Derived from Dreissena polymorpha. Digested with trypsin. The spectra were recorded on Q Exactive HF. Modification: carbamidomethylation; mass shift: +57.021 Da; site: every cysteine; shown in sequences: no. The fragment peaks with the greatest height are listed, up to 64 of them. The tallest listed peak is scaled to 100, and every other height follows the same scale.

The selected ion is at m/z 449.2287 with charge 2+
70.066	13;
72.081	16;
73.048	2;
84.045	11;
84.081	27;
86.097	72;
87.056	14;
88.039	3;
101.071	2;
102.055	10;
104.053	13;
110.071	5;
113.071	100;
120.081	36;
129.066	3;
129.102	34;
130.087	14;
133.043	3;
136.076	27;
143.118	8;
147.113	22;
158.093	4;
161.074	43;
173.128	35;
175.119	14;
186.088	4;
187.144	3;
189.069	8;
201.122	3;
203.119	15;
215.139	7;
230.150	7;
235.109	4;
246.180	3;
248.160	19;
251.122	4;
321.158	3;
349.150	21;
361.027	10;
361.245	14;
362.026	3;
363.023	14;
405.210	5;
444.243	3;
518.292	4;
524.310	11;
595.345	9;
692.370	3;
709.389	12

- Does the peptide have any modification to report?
  Modifications to report: none.

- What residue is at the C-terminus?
  Residue: lysine (K).

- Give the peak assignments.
  * 147.113 = y1 +K
* 248.160 = y2 +T
* 361.245 = y3 +L
* 524.310 = y4 +Y
* 595.345 = y5 +A
* 709.389 = y6 +N
* 189.069 = b2 +GM
* 129.102 = y1-18
* 130.087 = y1-17
* 230.150 = y2-18
* 161.074 = a2
* 349.150 = int NAY
* 84.081 = Imm-K-17
* 86.097 = Imm-L/I
* 87.056 = Imm-N
* 104.053 = Imm-M
* 136.076 = Imm-Y

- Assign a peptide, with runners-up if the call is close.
  GMNAYLTK
Estimated confidence: 0.99

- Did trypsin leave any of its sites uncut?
  Missed cleavages: none.